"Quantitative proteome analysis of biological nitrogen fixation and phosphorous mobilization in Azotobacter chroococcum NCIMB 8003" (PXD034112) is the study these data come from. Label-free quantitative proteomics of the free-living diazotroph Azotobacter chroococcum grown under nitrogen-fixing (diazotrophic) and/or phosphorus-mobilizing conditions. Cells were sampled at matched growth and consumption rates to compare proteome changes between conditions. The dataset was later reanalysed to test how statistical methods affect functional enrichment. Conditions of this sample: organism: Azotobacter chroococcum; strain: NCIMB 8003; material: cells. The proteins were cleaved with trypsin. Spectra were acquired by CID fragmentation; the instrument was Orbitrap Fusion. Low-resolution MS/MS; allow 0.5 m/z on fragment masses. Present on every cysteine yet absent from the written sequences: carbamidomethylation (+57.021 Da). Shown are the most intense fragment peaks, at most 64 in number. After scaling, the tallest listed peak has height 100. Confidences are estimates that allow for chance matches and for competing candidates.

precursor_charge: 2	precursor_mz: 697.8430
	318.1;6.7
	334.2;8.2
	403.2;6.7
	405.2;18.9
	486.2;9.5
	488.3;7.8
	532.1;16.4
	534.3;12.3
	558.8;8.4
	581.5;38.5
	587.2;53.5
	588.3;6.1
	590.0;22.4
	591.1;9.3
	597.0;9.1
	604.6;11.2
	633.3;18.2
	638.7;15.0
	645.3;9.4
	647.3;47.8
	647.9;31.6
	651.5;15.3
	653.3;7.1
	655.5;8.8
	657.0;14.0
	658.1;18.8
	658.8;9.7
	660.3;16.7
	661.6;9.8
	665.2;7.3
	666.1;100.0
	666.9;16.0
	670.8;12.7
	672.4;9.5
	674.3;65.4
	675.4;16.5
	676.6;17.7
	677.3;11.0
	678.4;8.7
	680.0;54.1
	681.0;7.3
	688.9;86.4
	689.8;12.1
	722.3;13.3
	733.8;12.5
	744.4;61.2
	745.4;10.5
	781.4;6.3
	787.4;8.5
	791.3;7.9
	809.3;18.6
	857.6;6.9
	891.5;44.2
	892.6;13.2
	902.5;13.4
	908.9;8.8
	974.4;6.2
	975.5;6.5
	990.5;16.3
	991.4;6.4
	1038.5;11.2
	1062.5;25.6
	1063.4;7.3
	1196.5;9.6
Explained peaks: 318.1 (y3 +NGK); 405.2 (y4 +S); 534.3 (y5 +E); 647.3 (y6 +L); 744.4 (y7 +P); 891.5 (y8 +F); 1038.5 (y9 +M(ox)); 1196.5 (y11 +GT); 651.5 (b6); 990.5 (b9 +PLE); 486.2 (b5-H2O); 633.3 (b6-H2O); 688.9 (parent-H2O++); 745.4 (y7 M+1); 892.6 (y8 M+1); 991.4 (b9 M+1)
Match: TPGTM(ox)FPLESNGK (prob. 0.99)
Modified residues: oxidation on M5
Mass error: +12.0 ppm
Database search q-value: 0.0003
Precursor neutral mass: 1393.671 Da
Order not fixed by the main ion series: T1-P2, G3-T4, N11-K13